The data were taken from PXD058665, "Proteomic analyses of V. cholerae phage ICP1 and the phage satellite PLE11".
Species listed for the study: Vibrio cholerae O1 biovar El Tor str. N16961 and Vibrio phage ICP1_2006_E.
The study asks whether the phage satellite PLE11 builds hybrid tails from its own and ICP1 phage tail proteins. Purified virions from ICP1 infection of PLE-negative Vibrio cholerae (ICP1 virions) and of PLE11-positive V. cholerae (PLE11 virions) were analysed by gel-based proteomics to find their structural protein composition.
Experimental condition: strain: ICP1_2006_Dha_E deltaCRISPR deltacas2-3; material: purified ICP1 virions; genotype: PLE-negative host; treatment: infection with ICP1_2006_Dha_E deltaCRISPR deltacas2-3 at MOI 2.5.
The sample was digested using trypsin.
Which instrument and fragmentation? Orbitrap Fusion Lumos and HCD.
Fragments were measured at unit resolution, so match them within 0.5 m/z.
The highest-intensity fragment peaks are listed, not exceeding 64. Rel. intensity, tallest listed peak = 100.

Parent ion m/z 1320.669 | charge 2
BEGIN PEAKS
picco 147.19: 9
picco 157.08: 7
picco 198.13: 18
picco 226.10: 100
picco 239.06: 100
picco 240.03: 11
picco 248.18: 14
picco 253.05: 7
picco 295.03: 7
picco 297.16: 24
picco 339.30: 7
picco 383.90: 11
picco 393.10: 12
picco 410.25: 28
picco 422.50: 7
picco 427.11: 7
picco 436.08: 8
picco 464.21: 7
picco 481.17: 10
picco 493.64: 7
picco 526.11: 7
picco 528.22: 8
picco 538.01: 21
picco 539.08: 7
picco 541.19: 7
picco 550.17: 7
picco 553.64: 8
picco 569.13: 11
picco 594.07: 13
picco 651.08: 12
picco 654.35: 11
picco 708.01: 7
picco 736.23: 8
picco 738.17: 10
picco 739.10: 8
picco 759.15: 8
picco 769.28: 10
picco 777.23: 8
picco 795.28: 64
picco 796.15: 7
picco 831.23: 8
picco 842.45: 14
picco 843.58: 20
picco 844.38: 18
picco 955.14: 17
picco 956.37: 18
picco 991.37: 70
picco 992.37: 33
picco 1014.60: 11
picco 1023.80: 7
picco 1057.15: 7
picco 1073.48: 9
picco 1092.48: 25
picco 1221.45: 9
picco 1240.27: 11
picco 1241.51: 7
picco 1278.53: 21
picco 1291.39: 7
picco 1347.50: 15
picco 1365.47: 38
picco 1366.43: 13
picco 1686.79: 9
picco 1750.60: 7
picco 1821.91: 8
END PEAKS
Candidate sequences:
#1 LAPQPSPQASGQISGETPVGSGGTSTTK (0.99)
Matched intensity: 42%; Backbone bonds with an ion: 15 of 27; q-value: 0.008; Measured neutral mass: 2639.323 Da; Cleavage: one end was not made by the enzyme; Residues whose order the peaks leave open: L1-Q4, P5-S6, P7-Q8, S10-I13, P18-V19, G22-T24, S25-T26
Annotated peaks:
BEGIN PEAKS
picco 147.19: 9 = y1+
picco 157.08: 7 = a2+
picco 198.13: 18 = unknown
picco 226.10: 100 = unknown
picco 239.06: 100 = unknown
picco 240.03: 11 = unknown
picco 248.18: 14 = y2+
picco 253.05: 7 = unknown
picco 295.03: 7 = unknown
picco 297.16: 24 = unknown
picco 339.30: 7 = unknown
picco 383.90: 11 = unknown
picco 393.10: 12 = b4-NH3+
picco 410.25: 28 = b4+
picco 422.50: 7 = unknown
picco 427.11: 7 = unknown
picco 436.08: 8 = y4+
picco 464.21: 7 = unknown
picco 481.17: 10 = unknown
picco 493.64: 7 = unknown
picco 526.11: 7 = unknown
picco 528.22: 8 = unknown
picco 538.01: 21 = unknown
picco 539.08: 7 = unknown
picco 541.19: 7 = unknown
picco 550.17: 7 = unknown
picco 553.64: 8 = unknown
picco 569.13: 11 = unknown
picco 594.07: 13 = y6+ or b6+
picco 651.08: 12 = y7+
picco 654.35: 11 = unknown
picco 708.01: 7 = unknown
picco 736.23: 8 = unknown
picco 738.17: 10 = y8+
picco 739.10: 8 = unknown
picco 759.15: 8 = unknown
picco 769.28: 10 = unknown
picco 777.23: 8 = y9-H2O+
picco 795.28: 64 = y9+
picco 796.15: 7 = y9+ isotope
picco 831.23: 8 = unknown
picco 842.45: 14 = unknown
picco 843.58: 20 = unknown
picco 844.38: 18 = unknown
picco 955.14: 17 = unknown
picco 956.37: 18 = unknown
picco 991.37: 70 = y11+
picco 992.37: 33 = y11+ isotope
picco 1014.60: 11 = unknown
picco 1023.80: 7 = y22++
picco 1057.15: 7 = unknown
picco 1073.48: 9 = unknown
picco 1092.48: 25 = y12+
picco 1221.45: 9 = y13+
picco 1240.27: 11 = unknown
picco 1241.51: 7 = unknown
picco 1278.53: 21 = y14+
picco 1291.39: 7 = unknown
picco 1347.50: 15 = y15-H2O+
picco 1365.47: 38 = y15+
picco 1366.43: 13 = y15+ isotope
picco 1686.79: 9 = unknown
picco 1750.60: 7 = y19+
picco 1821.91: 8 = y20+
END PEAKS